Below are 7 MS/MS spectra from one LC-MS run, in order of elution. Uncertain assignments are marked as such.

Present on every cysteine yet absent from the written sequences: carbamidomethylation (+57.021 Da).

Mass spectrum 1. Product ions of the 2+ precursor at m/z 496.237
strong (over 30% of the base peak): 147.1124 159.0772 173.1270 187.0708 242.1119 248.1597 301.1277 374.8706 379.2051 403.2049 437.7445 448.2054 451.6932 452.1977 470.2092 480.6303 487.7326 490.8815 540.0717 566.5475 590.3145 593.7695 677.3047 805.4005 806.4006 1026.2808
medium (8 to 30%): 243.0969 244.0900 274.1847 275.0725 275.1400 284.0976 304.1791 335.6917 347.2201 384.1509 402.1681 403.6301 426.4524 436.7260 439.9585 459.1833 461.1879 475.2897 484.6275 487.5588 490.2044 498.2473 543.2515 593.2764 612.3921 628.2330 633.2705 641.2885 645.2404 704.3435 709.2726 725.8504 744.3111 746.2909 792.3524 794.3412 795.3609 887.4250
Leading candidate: DATNDQVTK, confident
Mods: none | Molecular formula: C39H66N12O18 | Bonds covered: 7 of 8 | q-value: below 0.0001 | Observed mass: 990.459 Da
Identified fragments: 147.1124 is y1; 159.0772 is a2; 187.0708 is b2; 248.1597 is y2; 384.1509 is b4-H2O; 402.1681 is b4; 403.2049 is y7++; 459.1833 is internal TNDQ; 475.2897 is y4; 487.7326 is precursor-NH3++; 590.3145 is y5; 645.2404 is b6; 704.3435 is y6; 744.3111 is b7; 805.4005 is y7

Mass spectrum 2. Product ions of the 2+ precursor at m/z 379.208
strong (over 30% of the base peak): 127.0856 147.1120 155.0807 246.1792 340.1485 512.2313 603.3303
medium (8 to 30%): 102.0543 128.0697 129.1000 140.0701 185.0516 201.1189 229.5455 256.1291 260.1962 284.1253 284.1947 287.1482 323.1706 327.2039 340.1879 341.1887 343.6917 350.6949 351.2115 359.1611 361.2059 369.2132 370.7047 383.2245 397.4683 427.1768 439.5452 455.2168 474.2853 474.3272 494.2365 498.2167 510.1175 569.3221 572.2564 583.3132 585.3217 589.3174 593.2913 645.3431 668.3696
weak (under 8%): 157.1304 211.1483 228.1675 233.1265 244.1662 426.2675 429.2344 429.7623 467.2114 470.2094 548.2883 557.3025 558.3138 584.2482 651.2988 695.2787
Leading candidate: GPEIDVK, possible; else GPELDVK, possible
Observed mass: 756.401 Da
Identified fragments for the leading candidate: 102.0543 is immonium E; 127.0856 is a2; 129.1000 is y1-H2O; 147.1120 is y1; 155.0807 is b2; 228.1675 is y2-H2O; 246.1792 is y2; 256.1291 is a3; 284.1253 is b3; 350.6949 is y6++; 361.2059 is y3; 474.2853 is y4; 512.2313 is b5; 585.3217 is y5-H2O; 593.2913 is b6-H2O; 603.3303 is y5

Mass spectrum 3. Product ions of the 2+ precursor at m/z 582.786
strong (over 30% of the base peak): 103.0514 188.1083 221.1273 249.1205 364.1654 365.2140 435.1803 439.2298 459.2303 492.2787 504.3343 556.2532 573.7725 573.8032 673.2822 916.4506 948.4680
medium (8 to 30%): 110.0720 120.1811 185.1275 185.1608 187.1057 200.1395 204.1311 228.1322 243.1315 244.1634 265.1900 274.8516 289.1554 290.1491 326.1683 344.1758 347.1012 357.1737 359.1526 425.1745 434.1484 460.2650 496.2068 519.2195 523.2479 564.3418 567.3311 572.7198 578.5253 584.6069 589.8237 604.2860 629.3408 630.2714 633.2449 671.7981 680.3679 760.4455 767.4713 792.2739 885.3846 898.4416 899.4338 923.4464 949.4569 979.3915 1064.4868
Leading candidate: TFGETHPFTK, probable
Mods: none | Molecular formula: C54H77N13O16 | Bonds covered: 4 of 9 | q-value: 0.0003 | Observed mass: 1163.557 Da
Identified fragments: 110.0720 is immonium H; 221.1273 is a2; 249.1205 is b2; 425.1745 is internal GETH; 435.1803 is b4; 492.2787 is y4; 523.2479 is y9-H2O++; 573.7725 is precursor-H2O++; 629.3408 is y5; 673.2822 is b6; 898.4416 is y8-H2O; 899.4338 is y8-NH3; 916.4506 is y8

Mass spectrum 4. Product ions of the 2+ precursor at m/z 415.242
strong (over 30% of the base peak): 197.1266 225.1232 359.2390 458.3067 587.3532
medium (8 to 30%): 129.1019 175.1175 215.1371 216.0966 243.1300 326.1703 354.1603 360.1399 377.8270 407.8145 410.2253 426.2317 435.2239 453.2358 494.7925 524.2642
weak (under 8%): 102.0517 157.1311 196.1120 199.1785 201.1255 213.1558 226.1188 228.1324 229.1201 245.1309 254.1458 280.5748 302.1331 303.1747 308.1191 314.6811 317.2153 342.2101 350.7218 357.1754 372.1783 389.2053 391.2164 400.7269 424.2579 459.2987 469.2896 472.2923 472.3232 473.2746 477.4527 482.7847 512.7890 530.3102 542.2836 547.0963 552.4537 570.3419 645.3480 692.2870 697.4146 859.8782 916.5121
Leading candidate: ELEVAIR, confident
Mods: none | Molecular formula: C36H64N10O12 | Bonds covered: 6 of 6 | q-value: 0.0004 | Observed mass: 828.469 Da
Identified fragments: 175.1175 is y1; 215.1371 is a2; 225.1232 is b2-H2O; 229.1201 is internal EV; 243.1300 is b2; 342.2101 is y3-NH3; 350.7218 is y6++; 354.1603 is b3-H2O; 359.2390 is y3; 372.1783 is b3; 453.2358 is b4-H2O; 458.3067 is y4; 524.2642 is b5-H2O; 542.2836 is b5; 587.3532 is y5

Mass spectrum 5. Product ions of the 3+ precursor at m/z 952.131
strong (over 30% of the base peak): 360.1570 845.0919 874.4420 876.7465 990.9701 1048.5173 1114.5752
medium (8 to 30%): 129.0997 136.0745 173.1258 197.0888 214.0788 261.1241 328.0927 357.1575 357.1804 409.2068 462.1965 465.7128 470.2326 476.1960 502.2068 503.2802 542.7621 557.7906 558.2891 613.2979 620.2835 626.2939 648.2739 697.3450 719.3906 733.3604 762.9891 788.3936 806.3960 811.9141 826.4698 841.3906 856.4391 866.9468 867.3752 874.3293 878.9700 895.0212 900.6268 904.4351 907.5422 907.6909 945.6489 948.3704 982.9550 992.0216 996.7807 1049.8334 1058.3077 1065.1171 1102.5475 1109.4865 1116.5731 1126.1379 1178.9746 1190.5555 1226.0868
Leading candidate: QEFGWLIPMQLM(+15.99)SYPLSEGQLDQK, likely; else QEFGWLIPM(+15.99)QLMSYPLSEGQLDQK, unlikely
Observed mass: 2853.371 Da
Identified fragments for the leading candidate: 136.0745 is immonium Y; 357.1575 is internal PMQ; 409.2068 is y7++; 462.1965 is b4; 503.2802 is y4; 557.7906 is y10++; 558.2891 is y10++ isotope; 620.2835 is a5; 648.2739 is b5; 856.4391 is b7-H2O; 874.4420 is b7; 904.4351 is y8; 990.9701 is y17++; 1102.5475 is b9; 1114.5752 is y10

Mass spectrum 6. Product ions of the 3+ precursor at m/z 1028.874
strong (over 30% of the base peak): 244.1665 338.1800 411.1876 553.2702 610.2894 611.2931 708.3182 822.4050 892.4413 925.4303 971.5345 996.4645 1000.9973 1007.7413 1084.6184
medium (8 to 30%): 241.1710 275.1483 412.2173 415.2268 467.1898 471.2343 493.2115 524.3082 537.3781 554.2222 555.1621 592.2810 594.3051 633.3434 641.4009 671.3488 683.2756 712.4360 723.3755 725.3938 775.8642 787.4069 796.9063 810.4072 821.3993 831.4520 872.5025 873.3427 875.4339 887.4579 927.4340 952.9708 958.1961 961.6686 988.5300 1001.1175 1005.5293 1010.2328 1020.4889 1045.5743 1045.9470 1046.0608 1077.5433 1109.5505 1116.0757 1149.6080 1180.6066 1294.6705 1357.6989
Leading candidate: LIAPAVCFVIPPTDPEALALADSLGSQYR, probable
Mods: only the fixed ones | Molecular formula: C140H222N34O42S | Bonds covered: 12 of 28 | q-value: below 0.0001 | Observed mass: 3083.600 Da
Identified fragments: 338.1800 is y2; 411.1876 is internal PPTD; 553.2702 is y4; 592.2810 is y5-H2O; 610.2894 is y5; 723.3755 is y6; 725.3938 is b7; 810.4072 is y7; 925.4303 is y8; 971.5345 is b9; 996.4645 is y9; 1000.9973 is y19++; 1084.6184 is b10; 1109.5505 is y10; 1180.6066 is y11

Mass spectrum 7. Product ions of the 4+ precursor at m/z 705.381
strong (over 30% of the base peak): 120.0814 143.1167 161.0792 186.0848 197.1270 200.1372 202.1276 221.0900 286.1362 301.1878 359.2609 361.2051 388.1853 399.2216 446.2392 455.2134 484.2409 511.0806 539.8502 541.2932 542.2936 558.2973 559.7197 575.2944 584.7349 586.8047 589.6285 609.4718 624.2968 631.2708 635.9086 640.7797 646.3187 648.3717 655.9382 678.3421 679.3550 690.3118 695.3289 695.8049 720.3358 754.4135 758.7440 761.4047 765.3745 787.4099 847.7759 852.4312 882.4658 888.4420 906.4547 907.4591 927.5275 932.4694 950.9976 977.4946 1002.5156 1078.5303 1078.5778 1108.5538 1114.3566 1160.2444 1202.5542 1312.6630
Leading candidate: IVAFADAAVEPIDFPIAPVYAASMVLK, possible
Observed mass: 2817.495 Da
Identified fragments: 120.0814 is immonium F; 359.2609 is y3; 648.3717 is y6; 882.4658 is y8; 1078.5778 is y10; 1312.6630 is b13

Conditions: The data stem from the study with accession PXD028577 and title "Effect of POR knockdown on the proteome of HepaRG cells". organism=Homo sapiens. Experimental condition: strain: HepaRG; material: differentiated HepaRG cells. The protease used was trypsin. The mass spectrometer used for acquisition was 6550 iFunnel Q-TOF LC/MS.